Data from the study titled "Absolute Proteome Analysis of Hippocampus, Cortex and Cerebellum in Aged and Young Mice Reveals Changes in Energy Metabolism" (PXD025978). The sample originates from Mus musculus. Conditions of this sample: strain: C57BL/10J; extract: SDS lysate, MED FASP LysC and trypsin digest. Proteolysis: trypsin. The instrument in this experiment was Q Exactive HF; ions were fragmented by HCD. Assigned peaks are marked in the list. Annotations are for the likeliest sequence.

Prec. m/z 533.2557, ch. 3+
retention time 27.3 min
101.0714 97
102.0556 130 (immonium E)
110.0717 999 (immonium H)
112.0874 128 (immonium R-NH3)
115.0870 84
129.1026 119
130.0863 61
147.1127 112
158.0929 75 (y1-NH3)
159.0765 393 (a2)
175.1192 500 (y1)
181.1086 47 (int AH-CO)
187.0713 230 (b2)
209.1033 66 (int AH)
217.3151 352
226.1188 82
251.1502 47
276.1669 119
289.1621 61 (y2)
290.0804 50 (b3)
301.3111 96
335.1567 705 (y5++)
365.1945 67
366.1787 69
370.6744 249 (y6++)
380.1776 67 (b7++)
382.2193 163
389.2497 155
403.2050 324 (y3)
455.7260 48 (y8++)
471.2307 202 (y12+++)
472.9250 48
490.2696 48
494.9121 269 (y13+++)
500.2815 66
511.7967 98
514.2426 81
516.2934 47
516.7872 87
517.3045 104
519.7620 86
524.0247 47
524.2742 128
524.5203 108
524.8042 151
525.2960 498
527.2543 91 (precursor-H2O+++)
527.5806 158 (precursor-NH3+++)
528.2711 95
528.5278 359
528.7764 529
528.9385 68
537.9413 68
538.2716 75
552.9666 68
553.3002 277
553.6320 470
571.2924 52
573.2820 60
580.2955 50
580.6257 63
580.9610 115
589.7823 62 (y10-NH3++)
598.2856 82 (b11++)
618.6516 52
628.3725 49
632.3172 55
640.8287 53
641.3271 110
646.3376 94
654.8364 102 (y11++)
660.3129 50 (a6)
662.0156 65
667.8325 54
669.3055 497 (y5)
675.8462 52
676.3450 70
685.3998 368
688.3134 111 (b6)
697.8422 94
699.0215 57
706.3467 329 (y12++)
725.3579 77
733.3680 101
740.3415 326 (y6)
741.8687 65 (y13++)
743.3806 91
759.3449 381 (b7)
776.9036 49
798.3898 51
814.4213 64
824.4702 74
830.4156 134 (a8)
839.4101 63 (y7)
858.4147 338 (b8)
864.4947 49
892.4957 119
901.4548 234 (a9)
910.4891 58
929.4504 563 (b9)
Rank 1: DACLREAVAHENNR 99%
Error: +1.6 ppm
Intensity explained: 52%
Organism: Mus musculus
Observed mass: 1596.745 Da
Order not fixed by the main ion series: L4-E6, H10-E11